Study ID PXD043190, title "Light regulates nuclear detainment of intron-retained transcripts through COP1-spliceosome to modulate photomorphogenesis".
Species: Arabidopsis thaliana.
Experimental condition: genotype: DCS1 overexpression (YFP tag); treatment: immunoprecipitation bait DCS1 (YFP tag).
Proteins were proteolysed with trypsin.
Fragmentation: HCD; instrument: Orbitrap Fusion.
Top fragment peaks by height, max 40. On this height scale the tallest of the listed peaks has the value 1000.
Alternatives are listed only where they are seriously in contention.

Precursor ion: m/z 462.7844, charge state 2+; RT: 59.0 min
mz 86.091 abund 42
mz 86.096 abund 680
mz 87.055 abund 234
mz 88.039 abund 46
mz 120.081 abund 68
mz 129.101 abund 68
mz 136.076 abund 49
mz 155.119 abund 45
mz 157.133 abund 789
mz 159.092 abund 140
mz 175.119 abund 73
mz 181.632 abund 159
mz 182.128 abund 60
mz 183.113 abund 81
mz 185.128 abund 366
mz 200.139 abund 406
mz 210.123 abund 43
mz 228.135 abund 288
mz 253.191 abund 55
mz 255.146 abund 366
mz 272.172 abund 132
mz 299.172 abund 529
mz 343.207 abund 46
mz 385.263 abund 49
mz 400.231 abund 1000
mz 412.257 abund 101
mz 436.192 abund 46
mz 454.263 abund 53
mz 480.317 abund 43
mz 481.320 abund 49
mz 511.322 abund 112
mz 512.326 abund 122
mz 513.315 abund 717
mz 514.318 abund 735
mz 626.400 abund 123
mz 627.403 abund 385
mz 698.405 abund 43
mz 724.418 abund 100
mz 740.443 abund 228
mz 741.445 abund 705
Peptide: ALNLIGAPR (near certain)
Chemical formula: C41H73N13O11
Theoretical neutral mass: 923.5553 Da
Precursor error: -1.1 ppm
Intensity explained: 65%
Neutral mass: 923.554 Da
Termini: one end was not made by the enzyme
Assigned peaks:
- 86.096: imm L/I
- 87.055: imm N
- 157.133: a2
- 175.119: y1
- 185.128: b2
- 200.139: internal LN-CO
- 228.135: internal LN
- 255.146: y2-NH3
- 272.172: y2
- 299.172: b3
- 343.207: y3
- 400.231: y4
- 412.257: b4
- 513.315: y5
- 626.400: y6
- 740.443: y7